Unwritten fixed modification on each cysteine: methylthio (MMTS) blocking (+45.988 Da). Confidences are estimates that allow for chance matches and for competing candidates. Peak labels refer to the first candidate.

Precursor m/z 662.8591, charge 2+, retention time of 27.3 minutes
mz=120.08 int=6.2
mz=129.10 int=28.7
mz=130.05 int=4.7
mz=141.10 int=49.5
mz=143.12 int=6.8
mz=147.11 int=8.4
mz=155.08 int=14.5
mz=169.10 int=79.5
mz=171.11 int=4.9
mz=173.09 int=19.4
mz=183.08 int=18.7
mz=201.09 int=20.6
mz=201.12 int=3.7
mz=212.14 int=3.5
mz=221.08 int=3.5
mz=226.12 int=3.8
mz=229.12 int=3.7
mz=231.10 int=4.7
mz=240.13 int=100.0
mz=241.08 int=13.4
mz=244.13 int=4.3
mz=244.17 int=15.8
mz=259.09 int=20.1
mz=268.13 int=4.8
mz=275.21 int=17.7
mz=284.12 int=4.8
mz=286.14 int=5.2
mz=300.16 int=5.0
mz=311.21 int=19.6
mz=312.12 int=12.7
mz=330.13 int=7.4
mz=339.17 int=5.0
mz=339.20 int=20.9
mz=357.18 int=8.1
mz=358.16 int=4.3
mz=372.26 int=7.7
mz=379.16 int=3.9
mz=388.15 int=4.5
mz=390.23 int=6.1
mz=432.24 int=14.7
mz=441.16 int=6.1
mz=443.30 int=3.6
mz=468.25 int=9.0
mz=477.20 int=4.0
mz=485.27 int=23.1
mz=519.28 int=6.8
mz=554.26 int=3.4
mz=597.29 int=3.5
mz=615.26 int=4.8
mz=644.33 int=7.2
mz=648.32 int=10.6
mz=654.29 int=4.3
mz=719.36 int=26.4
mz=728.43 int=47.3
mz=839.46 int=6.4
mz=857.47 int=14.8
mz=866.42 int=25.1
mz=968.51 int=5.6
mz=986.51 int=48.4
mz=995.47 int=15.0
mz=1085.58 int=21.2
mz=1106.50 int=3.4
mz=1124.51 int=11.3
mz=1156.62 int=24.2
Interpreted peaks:
y1 +K 147.11
y2 +P 244.17
y3 +K 372.26
y4 +A 443.30
y7 +PST 728.43
y8 +E 857.47
y9 +E 986.51
y10 +V 1085.58
y11 +A 1156.62
b2 +[Delta:H(2)C(2)]-AA 169.10
b3 +A 240.13
b4 +V 339.20
b5 +E 468.25
b6 +E 597.29
y1-H2O 129.10
y8-H2O 839.46
y9-H2O 968.51
a2 141.10
a3 212.14
a4 311.21
int AV-CO 143.12
int TA-H2O 155.08
int AV 171.11
int TA 173.09
int VE-CO 201.12
int VE 229.12
int EE-CO 231.10
int EE-H2O 241.08
int EE 259.09
int PST-H2O 268.13
int PST 286.14
int AVE 300.16
int PSTA 357.18
int VEE 358.16
int PSTAK 485.27
Top hit: [Delta:H(2)C(2)]-AAAVEEPSTAKPK - 0.85; else something else - 0.15
PTMs: an acetaldehyde adduct on the N-terminus | Backbone bonds with an ion: 9 of 12 | Observed mass: 1323.704 Da | Stretches of unproven order: A1-A2, P7-T9

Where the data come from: The sample was taken from Marchantia polymorpha. Protease used: trypsin. Instrument: Orbitrap Exploris 480 (fragmentation by HCD).